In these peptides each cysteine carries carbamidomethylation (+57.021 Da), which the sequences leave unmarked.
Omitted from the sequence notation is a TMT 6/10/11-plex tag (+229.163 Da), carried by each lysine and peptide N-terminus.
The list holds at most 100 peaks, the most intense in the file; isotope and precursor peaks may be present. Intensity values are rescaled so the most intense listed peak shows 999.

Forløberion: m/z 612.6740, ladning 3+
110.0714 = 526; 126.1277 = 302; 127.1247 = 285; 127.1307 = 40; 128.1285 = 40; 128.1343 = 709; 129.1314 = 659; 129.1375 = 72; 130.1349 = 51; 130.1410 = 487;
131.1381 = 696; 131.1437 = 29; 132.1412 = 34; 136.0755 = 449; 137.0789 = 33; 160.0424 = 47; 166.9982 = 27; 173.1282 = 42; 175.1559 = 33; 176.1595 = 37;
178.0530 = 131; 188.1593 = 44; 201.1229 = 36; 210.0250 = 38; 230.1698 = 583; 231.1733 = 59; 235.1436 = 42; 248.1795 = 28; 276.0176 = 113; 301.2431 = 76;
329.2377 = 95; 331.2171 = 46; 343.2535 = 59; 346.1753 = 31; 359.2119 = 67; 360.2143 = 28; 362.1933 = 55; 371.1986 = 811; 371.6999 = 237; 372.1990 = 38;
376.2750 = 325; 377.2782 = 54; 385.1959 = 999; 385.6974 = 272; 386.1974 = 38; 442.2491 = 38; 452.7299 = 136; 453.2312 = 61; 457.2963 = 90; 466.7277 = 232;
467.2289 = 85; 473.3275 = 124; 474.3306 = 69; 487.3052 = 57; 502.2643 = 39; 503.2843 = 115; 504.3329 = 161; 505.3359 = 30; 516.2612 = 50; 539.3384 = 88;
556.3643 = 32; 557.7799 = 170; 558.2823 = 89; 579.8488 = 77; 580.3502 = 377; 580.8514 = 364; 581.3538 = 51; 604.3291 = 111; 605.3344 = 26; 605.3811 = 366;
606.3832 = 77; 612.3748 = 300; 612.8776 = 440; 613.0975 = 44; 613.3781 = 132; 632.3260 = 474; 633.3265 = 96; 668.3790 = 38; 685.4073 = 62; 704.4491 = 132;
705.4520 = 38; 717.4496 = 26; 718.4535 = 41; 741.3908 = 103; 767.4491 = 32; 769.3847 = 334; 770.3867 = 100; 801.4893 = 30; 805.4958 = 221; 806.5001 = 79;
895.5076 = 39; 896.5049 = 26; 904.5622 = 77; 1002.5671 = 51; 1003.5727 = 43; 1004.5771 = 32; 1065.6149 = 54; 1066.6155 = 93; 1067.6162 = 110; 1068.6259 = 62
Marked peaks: 376.2750 is y1 +K; 504.3329 is y2 +Q; 605.3811 is y3 +T; 704.4491 is y4 +V; 805.4958 is y5 +T; 904.5622 is y6 +V; 343.2535 is b1 +I; 503.2843 is b2 +C; 632.3260 is b3 +E; 769.3847 is b4 +H; 385.1959 is b4++; 466.7277 is b5++ +Y; 516.2612 is b6++ +V; 487.3052 is y2-NH3; 557.7799 is b7-H2O++; 604.3291 is a3; 741.3908 is a4; 173.1282 is int. VT-CO; 201.1229 is int. VT; 110.0714 is immonium H; 136.0755 is immonium Y; 230.1698 is whole tag; 126.1277 is reporter ion; 127.1247 is reporter ion; 127.1307 is reporter ion; 128.1285 is reporter ion; 128.1343 is reporter ion; 129.1314 is reporter ion; 129.1375 is reporter ion; 130.1349 is reporter ion; 130.1410 is reporter ion; 131.1381 is reporter ion; 131.1437 is reporter ion; 132.1412 is reporter ion isotope; 137.0789 is immonium Y isotope; 231.1733 is whole tag isotope; 377.2782 is y1 isotope; 385.6974 is b4++ isotope; 386.1974 is b4++ 2nd isotope; 467.2289 is b5++ isotope; 505.3359 is y2 isotope; 558.2823 is b7-H2O++ isotope; 605.3344 is a3 isotope; 606.3832 is y3 isotope; 633.3265 is b3 isotope; 705.4520 is y4 isotope; 770.3867 is b4 isotope; 806.5001 is y5 isotope
Candidate sequences:
#1 ICEHYVTVTQK [99%]
Calculated monoisotopic mass: 1835.0017 Da
Precursor mass error: -0.8 ppm

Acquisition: The proteins underwent trypsin digestion.